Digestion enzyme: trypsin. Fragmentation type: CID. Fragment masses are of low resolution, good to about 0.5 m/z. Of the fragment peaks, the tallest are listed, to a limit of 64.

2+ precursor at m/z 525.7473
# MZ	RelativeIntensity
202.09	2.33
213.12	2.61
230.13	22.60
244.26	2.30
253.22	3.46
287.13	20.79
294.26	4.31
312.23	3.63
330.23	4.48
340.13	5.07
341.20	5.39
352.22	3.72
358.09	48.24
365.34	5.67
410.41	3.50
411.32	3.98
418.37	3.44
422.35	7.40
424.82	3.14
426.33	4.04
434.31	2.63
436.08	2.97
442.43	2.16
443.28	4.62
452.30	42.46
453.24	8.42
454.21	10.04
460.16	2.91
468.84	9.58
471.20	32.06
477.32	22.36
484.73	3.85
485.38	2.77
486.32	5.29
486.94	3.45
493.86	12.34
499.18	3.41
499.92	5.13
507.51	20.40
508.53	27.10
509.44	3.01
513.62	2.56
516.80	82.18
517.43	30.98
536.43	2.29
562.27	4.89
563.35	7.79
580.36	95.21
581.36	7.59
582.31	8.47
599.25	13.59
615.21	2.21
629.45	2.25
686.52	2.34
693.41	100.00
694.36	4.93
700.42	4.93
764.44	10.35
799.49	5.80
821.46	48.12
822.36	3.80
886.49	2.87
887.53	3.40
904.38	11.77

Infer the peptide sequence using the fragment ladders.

For the precursor at m/z 525.7473 in charge state 2+, the neutral mass is 1049.480 Da.

y ions read from the C-terminal end; the starting point is water plus a proton (19.018):
y2 294.26: +275.24 = a mass that would fit F + K/Q, or K/Q + M(+15.99)
y3 365.34: +71.08 = A
y4 452.30: +86.96 = S
y5 580.36: +128.06 = K/Q
y6 693.41: +113.05 = L/I
y7 764.44: +71.03 = A
y8 821.46: +57.02 = G
Taking the last y ion from MH+ leaves 229.03 = a mass that would fit D + N, or K/Q + T

b ions in order from the N-terminus, measured from a proton (1.007):
b2 230.13: +229.12 = a mass that would fit D + N, or K/Q + T
b3 287.13: +57.00 = G
b4 358.09: +70.96 = A
b5 471.20: +113.11 = L/I
b6 599.25: +128.05 = K/Q
b(n) 904.38: +305.13 = a gap that this step does not resolve
Last b ion to MH+ minus water: 128.10 = K/Q

Given the precursor mass, the b ion at 904.38 and the y ion at 294.26 break bonds that are 147.15 apart: maybe F, or M(+15.99)

Sequence with mass gaps: [gap 229.12]GAL(K/Q)SA[gap 147.15](K/Q). L is written for L/I.

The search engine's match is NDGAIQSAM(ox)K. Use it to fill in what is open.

ND weighs 229.070, for the gap of 229.12.
M(ox) weighs 147.035, for the gap of 147.15.
Peptide mass: 1049.481 Da (calculated).

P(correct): 99%
Identified fragments: 294.26: y2, 365.34: y3, 452.30: y4, 580.36: y5, 693.41: y6, 764.44: y7, 821.46: y8, 468.84: y9²⁺, 230.13: b2, 287.13: b3, 358.09: b4, 471.20: b5, 599.25: b6, 904.38: b9, 434.31: y4-H2O, 562.27: y5-H2O, 563.35: y5-NH3, 213.12: b2-NH3, 340.13: b4-H2O, 341.20: b4-NH3, 454.21: b5-NH3, 582.31: b6-NH3, 886.49: b9-H2O, 202.09: a2, 330.23: a4, 443.28: a5, 516.80: parent-H2O²⁺, 694.36: y6 13C, 822.36: y8 13C